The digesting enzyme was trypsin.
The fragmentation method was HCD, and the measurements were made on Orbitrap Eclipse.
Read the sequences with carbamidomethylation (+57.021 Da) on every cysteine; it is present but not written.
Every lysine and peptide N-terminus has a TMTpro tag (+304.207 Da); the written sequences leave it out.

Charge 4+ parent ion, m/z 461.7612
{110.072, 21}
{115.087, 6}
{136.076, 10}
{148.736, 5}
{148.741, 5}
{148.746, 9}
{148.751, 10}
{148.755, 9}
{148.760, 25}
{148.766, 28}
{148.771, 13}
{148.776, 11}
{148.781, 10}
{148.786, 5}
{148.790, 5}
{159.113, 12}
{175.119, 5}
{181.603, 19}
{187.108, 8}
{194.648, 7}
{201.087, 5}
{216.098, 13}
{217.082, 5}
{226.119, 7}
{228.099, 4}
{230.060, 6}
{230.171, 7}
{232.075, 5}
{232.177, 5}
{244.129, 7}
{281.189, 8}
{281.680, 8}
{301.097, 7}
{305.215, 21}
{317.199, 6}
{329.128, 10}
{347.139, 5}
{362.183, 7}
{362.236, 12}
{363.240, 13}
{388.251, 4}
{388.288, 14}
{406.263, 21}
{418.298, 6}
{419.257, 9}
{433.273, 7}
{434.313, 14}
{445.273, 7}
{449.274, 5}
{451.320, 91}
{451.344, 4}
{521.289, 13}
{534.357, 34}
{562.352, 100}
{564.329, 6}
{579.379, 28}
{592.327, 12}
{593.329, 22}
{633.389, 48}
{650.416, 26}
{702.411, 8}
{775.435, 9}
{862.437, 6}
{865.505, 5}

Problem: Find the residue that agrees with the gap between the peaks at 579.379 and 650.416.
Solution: Observed difference: 71.037. Matching residue: alanine (A). Residue mass: 71.037.

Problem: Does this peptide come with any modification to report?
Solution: Modifications to report: none.

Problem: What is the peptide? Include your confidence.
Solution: TGVACSVSQAQK - confident

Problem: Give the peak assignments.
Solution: 451.320 [y(1)] | 579.379 [y(2)] | 650.416 [y(3)] | 865.505 [y(5)] | 406.263 [b(1)] | 562.352 [b(3)] | 633.389 [b(4)] | 281.680 [y(2)-17^2] | 317.199 [y(3)-17^2] | 445.273 [b(2)-18] | 862.437 [b(6)-18] | 534.357 [a(3)] | 159.113 [internal SV-28] | 187.108 [internal SV] | 216.098 [internal SQ] | 232.075 [internal AC] | 329.128 [internal CSV-18] | 347.139 [internal CSV] | 305.215 [tag ion]

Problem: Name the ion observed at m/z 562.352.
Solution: The identity of the m/z 562.352 peak is b(3): the first 3 residues (TGV), charge 1+.

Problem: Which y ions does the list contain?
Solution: y1, y2, y3 and y5.

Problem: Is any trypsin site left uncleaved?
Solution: Missed sites: 0.